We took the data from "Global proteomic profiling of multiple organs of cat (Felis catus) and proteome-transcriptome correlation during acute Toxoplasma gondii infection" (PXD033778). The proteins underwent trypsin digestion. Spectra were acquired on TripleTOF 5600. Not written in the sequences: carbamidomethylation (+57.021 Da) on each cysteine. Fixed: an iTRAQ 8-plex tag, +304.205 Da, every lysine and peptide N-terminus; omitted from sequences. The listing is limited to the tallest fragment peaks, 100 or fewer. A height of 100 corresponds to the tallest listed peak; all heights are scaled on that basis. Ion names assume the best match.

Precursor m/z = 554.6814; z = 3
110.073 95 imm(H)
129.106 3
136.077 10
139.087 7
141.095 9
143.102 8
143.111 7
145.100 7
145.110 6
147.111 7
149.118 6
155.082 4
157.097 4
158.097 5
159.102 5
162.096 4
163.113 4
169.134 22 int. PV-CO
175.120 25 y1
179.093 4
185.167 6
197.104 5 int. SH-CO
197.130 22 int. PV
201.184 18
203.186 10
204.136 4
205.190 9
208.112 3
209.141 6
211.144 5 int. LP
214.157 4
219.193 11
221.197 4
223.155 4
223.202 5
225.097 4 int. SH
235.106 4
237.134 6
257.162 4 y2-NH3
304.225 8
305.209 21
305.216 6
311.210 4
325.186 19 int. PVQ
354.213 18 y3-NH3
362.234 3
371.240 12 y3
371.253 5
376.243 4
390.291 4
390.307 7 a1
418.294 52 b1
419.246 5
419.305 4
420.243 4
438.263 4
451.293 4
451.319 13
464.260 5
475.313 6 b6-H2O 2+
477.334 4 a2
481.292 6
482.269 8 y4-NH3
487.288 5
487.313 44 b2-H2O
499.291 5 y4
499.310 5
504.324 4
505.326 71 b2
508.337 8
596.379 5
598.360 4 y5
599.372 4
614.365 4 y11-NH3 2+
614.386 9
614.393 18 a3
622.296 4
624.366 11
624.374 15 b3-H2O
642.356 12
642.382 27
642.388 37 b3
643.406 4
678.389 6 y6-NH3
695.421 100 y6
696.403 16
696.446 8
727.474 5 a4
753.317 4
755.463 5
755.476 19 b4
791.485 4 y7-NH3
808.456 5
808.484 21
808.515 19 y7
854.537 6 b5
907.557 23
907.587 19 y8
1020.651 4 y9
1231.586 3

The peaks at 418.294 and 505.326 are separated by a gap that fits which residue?
The peaks are 87.032 apart, matching serine (S) with residue mass 87.032.

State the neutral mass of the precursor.
The expression (m/z − 1.00728) × 3 evaluates to 1661.022 Da.

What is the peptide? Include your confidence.
ISHLVLPVQPVR
Assignment confidence: almost certain, 99%

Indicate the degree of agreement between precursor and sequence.
Compared with the calculated m/z (554.6838), the error amounts to -4.3 ppm.